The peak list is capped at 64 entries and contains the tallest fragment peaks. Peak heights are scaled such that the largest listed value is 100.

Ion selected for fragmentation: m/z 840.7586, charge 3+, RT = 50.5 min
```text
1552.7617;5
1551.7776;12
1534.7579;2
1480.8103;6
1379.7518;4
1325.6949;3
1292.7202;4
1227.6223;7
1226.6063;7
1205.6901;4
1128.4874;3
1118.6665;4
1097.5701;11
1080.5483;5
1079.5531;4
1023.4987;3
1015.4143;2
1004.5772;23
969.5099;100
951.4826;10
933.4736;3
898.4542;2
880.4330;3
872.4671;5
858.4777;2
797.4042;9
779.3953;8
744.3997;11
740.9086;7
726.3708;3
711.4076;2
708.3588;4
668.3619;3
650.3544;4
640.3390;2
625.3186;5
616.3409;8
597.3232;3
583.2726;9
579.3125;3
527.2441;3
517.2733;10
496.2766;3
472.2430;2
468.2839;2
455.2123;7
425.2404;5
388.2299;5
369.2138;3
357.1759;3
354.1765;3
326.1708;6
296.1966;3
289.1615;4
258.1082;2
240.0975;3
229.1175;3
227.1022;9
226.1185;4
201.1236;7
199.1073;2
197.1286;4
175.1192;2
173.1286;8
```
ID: ATPVVEAETAPEVEQPQQVEVNR (confident)
Mods: none
Elemental formula: C107H174N30O40
Precursor mass error: +1.4 ppm
Explained intensity: 73%
Bond coverage: 17 of 22
Protein: Uncharacterized protein (SMACR_08204, A0A8S8ZES2)
Position in protein: 278-300
Observed mass: 2519.254 Da
Stretches of unproven order: A1-V4, A10-E12
Fragment matches:
m/z 175.1192: y1 +R
m/z 289.1615: y2 +N
m/z 388.2299: y3 +V
m/z 517.2733: y4 +E
m/z 616.3409: y5 +V
m/z 744.3997: y6 +Q
m/z 872.4671: y7 +Q
m/z 969.5099: y8 +P
m/z 1097.5701: y9 +Q
m/z 1226.6063: y10 +E
m/z 1325.6949: y11 +V
m/z 369.2138: b4
m/z 468.2839: b5 +V
m/z 597.3232: b6 +E
m/z 668.3619: b7 +A
m/z 797.4042: b8 +E
m/z 898.4542: b9 +T
m/z 1079.5531: y9-H2O
m/z 1080.5483: y9-NH3
m/z 1534.7579: y13-NH3
m/z 579.3125: b6-H2O
m/z 650.3544: b7-H2O
m/z 779.3953: b8-H2O
m/z 880.4330: b9-H2O
m/z 951.4826: b10-H2O
m/z 197.1286: int. PV
m/z 199.1073: int. TP
m/z 201.1236: int. VE-CO
m/z 226.1185: int. QP
m/z 227.1022: int. PE
m/z 229.1175: int. VE
m/z 240.0975: int. EQ-H2O
m/z 258.1082: int. EQ
m/z 296.1966: int. PVV
m/z 326.1708: int. PEV
m/z 354.1765: int. QPQ
m/z 357.1759: int. VEQ
m/z 425.2404: int. PVVE
m/z 455.2123: int. PEVE
m/z 496.2766: int. PVVEA
m/z 583.2726: int. PEVEQ
m/z 625.3186: int. PVVEAE

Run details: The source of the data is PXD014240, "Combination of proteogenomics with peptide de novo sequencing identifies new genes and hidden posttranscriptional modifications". Organism(s): Sordaria macrospora. Recorded for this sample: strain: R19027 (wild type); genotype: wild type; genome: PRJNA391581; material: mycelium; time: 7 days; medium: BMM liquid medium; method: trypsin digestion, pH 8. The enzyme used for digestion was trypsin.